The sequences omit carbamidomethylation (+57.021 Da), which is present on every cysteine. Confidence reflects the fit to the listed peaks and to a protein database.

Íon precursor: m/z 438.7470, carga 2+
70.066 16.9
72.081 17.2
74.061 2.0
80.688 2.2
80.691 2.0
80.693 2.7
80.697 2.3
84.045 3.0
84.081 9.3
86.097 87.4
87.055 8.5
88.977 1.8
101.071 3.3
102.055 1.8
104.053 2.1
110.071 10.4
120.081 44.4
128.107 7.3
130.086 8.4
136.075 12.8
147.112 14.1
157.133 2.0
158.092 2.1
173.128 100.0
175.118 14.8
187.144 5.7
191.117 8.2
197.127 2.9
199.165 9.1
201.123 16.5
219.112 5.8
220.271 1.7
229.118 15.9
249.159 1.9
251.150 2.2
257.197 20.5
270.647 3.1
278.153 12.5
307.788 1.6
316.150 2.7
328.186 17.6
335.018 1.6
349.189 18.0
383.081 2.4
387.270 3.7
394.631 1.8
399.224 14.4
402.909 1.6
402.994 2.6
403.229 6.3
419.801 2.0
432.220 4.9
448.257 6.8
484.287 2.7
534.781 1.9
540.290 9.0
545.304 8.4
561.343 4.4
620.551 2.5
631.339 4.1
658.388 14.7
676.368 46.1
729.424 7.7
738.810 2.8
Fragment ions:
- y1+ +K, 147.112
- y2+ +M, 278.153
- y3+ +A, 349.189
- y4+ +V, 448.257
- y5+ +L, 561.343
- y6+ +D, 676.368
- b2+ +SI, 201.123
- b3+ +D, 316.150
- y1-NH3+, 130.086
- a2+, 173.128
- int ID, 229.118
- int DLV, 328.186
- int DLVA, 399.224
- Imm-V, 72.081
- Imm-K-NH3, 84.081
- Imm-L/I, 86.097
- Imm-M, 104.053
Best match: SIDLVAMK, secure, 99%
Modified residues: none
Monoisotopic mass: 875.4786 Da
Share of listed intensity explained: 58%
Protein match: Septin-10 (SEPT10, A0A3Q0KDV9)
Position in protein: 163-170
Protein's organism: Schistosoma mansoni
Observed mass: 875.479 Da
Order not shown by the fragments: S1-I2

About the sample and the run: This sample is of Schistosoma mansoni origin. Conditions of this sample: material: esophageal fragment of adult worm; time: adult, 45 days after mouse infection. The digesting enzyme was trypsin. Data acquired on Q Exactive HF.